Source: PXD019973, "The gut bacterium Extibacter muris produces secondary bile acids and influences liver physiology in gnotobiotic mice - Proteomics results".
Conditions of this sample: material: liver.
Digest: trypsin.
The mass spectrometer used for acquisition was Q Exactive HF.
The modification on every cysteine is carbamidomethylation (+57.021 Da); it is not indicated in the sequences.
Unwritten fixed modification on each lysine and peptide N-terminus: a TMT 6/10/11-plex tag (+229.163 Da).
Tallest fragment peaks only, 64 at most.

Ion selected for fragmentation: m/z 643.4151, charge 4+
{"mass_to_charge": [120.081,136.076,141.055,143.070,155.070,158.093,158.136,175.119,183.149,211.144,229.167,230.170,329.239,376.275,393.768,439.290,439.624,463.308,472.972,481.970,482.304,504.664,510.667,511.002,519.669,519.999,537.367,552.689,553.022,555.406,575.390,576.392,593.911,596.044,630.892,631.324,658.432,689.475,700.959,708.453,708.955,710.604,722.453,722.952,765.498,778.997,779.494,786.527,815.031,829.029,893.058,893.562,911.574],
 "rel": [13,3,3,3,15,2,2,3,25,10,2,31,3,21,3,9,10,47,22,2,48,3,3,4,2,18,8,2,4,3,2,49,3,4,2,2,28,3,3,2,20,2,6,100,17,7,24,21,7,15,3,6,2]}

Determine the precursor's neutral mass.
Neutral mass = 4 × (m/z − 1.00728) = 2569.631 Da.

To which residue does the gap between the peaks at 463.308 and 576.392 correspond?
A residue mass of 113.084, that of leucine or isoleucine (L/I), matches the observed gap of 113.084.

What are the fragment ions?
183.149	int(PI-CO)
211.144	int(PI)
230.170	tag ion
376.275	y1+
393.768	y5++
439.290	b5+++
439.624	b5+++ isotope
463.308	y2+
482.304	b6+++
519.999	b7+++
537.367	b3++
553.022	b8+++
576.392	y3+
593.911	b4++
658.432	b5++
689.475	y4+
722.952	b6++
779.494	b7++
786.527	y5+
829.029	b8++
893.058	b9++
893.562	b9++ isotope

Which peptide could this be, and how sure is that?
KKELEEIVQPIISK (confidence 99%)

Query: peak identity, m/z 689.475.
m/z 689.475 = y4+; the last 4 residues (IISK), charge 1+.

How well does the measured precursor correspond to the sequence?
Against the calculated m/z of 643.4130, the error is +3.2 ppm.